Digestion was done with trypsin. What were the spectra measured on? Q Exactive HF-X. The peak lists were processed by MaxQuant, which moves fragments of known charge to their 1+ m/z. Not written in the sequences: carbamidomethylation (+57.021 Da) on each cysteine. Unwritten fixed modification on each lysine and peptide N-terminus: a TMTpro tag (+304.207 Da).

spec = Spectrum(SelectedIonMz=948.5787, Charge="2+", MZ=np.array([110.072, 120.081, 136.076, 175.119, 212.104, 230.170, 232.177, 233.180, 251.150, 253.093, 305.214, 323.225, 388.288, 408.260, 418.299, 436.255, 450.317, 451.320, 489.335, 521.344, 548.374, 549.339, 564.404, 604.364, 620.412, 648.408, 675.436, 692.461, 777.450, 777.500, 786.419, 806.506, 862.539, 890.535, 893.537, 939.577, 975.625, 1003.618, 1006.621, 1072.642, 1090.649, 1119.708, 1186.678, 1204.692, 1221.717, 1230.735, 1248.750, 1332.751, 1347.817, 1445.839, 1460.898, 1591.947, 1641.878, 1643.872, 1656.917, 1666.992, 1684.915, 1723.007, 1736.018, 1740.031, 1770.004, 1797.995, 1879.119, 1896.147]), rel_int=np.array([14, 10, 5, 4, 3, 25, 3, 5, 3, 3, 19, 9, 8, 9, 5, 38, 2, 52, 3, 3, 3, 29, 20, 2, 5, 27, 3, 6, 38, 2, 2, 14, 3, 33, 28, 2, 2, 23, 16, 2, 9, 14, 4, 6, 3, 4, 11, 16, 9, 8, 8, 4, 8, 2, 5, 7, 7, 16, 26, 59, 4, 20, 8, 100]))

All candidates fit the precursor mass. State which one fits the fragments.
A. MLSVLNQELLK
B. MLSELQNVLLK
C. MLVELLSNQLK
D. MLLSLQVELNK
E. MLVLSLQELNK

MLVELLSNQLK (C). Count the b and y ions that match: 8 for A, 8 for B, 20 for C, 7 for D and 8 for E.

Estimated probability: 99%
Interpreted peaks:
cleaved tag 305.21
a1+ 408.26
b1+ 436.26
y1+ 451.32
a2+ 521.34
b2+ 549.34
y2+ 564.40
a3+ 620.41
b3+ 648.41
y3-NH3+ 675.44
y3+ 692.46
b4+ 777.45
y4+ 806.51
a5+ 862.54
b5+ 890.54
y5+ 893.54
prec-H2O++ 939.58
a6+ 975.63
b6+ 1003.62
y6+ 1006.62
b7-H2O+ 1072.64
b7+ 1090.65
y7+ 1119.71
b8-H2O+ 1186.68
b8+ 1204.69
y8-H2O+ 1230.74
y8+ 1248.75
b9+ 1332.75
y9+ 1347.82
b10+ 1445.84
y10+ 1460.90
prec+ 1896.15